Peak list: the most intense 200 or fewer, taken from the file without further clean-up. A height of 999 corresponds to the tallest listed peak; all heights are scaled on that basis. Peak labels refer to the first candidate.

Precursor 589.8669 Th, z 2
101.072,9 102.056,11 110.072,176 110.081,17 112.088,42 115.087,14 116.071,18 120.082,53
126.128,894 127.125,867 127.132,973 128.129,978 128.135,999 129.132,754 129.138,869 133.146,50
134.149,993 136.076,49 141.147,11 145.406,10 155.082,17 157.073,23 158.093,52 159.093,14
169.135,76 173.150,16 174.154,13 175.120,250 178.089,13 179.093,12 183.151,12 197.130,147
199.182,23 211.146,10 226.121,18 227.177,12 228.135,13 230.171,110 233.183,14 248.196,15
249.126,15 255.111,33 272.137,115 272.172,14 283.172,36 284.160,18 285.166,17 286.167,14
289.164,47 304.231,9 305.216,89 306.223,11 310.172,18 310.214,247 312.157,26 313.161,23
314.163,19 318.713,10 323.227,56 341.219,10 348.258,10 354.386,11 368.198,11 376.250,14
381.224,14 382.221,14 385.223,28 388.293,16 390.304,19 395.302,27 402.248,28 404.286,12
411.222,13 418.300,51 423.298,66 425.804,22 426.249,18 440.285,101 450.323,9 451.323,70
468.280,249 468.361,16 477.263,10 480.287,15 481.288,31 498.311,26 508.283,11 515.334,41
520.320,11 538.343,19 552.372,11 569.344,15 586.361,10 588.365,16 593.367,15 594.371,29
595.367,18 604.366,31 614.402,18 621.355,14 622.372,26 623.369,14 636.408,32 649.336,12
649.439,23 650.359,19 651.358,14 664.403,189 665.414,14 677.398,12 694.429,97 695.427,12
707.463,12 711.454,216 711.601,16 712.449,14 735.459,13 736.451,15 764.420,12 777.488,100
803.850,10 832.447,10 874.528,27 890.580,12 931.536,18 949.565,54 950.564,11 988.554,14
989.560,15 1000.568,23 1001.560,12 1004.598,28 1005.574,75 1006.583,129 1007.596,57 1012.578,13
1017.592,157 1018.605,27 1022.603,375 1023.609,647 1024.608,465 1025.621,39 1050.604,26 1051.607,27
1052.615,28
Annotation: 175.120: y1 | 289.164: y2 | 402.248: y3 | 515.334: y4 | 614.402: y5 | 711.454: y6 | 468.280: b1 | 664.403: b3 | 777.488: b4 | 890.580: b5 | 158.093: y1-NH3 | 272.137: y2-NH3 | 385.223: y3-NH3 | 498.311: y4-NH3 | 694.429: y6-NH3 | 440.285: a1 | 636.408: a3 | 310.214: int(PVL) | 341.219: int(LIN) | 423.298: int(PVLI) | 112.088: immonium R-NH3 | 136.076: immonium Y | 305.216: whole tag | 126.128: reporter | 127.125: reporter | 127.132: reporter | 128.129: reporter | 128.135: reporter | 129.132: reporter | 129.138: reporter | 133.146: reporter | 134.149: reporter | 695.427: y6-NH3 isotope
Top hit: (+304.21)-YPVLINR - confident
Modifications: a TMTpro tag on the N-terminus | Calculated mass: 1177.7144 Da | Precursor error: +4.1 ppm | Matched intensity: 69% | Cleavages seen: 6 of 6 | From protein: Rho guanine nucleotide exchange factor 2 (Arhgef2, Q60875) | Observed mass: 1177.719 Da

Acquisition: Sample source (organism): Mus musculus. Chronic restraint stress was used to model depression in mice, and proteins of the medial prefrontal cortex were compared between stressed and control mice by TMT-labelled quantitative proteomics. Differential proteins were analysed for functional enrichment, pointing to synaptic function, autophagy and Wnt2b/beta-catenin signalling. Sample details: material: medial prefrontal cortex. Proteolysis: trypsin. The instrument in this experiment was Orbitrap Fusion Lumos.